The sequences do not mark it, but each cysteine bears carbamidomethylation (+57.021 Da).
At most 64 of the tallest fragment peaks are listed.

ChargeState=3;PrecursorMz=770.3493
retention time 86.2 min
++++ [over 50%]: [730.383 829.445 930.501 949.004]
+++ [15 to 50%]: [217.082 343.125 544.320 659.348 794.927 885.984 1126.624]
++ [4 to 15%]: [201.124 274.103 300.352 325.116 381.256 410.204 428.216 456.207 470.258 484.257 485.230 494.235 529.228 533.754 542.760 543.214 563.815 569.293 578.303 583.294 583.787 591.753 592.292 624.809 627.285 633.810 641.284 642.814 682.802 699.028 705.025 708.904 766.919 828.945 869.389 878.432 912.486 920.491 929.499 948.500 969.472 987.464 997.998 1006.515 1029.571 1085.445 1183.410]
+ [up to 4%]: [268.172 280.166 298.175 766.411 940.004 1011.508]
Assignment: TDGS[Phospho]IS[Phospho]GDR[Label:13C(6)]QPVTVADYISR[Label:13C(6)]
ID confidence: near certain, 99%
PTMs: phosphorylation on S4, phosphorylation on S6, a heavy SILAC label on R9 and a heavy SILAC label on R20
Chemical formula: C77[13C]12H147N27O40P2
Intensity explained: 68%
Bond coverage: 15 of 19
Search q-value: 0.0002
Protein match: RNA-binding protein FXR2 (FXR2, P51116)
Species: Homo sapiens
Residues the ladder does not order: T1-D2, S4-I5, R9-Q10, S19-R20
Annotated peaks:
930.501  y8
829.445  y7
730.383  y6
544.320  y4
659.348  y5
217.082  b2
343.125  b4-H3PO4
885.984  y16-H3PO4²⁺
794.927  y14²⁺
1126.624  y10
878.432  y15²⁺
997.998  y18-H3PO4²⁺
708.904  y12²⁺
1085.445  b10-H3PO4
1029.571  y9
201.124  int. VT
969.472  y17-H3PO4²⁺
456.207  b5-H3PO4
641.284  b12-H3PO4²⁺
274.103  b3
766.919  y13²⁺ 13C
563.815  y10²⁺
912.486  y8-H2O
381.256  y3
591.753  b11-H3PO4²⁺
1183.410  b10
280.166  int. PVT-H2O
766.411  y13²⁺
298.175  int. PVT
268.172  y2

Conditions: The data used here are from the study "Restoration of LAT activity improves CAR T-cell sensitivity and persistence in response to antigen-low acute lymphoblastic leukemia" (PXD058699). Species: Homo sapiens. Sample details: strain: Jurkat (CD22BBz CAR clone) co-incubated with NALM6; material: cells; time: 15 min co-incubation; extract: phosphopeptides (TiO2 and Fe-NTA enrichment); fraction: high pH fraction 6. Protease for the digest: trypsin. Instrument and fragmentation method: Q Exactive HF-X, HCD.